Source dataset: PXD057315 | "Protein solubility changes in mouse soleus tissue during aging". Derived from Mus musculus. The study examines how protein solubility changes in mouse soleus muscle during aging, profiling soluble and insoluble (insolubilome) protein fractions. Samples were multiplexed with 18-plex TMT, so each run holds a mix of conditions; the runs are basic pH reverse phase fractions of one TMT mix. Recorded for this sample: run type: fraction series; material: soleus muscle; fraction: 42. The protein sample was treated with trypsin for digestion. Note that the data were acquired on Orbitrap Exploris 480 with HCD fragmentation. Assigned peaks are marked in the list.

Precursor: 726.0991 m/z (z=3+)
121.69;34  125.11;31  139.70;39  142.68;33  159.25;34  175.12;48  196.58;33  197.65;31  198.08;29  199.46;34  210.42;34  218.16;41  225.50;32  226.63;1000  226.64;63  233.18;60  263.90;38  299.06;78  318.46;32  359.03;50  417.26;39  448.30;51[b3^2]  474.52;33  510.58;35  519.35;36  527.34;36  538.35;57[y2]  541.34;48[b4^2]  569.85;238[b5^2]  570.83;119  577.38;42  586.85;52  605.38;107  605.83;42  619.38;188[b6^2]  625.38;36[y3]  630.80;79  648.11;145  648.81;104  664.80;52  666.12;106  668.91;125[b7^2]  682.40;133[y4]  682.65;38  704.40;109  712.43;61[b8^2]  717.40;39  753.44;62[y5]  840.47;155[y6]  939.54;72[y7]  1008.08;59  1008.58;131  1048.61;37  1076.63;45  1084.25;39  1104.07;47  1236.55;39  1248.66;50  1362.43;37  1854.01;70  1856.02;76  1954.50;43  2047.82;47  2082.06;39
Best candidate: (tmtpro)-K(tmtpro)GTWGVVSAGSSK(tmtpro)
Estimated probability: 99%
Formula: C79[13C]21H165N19[15N]6O27; Precursor error: -3.6 ppm; Backbone bonds with an ion: 9 of 12; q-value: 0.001; Observed mass: 2175.275 Da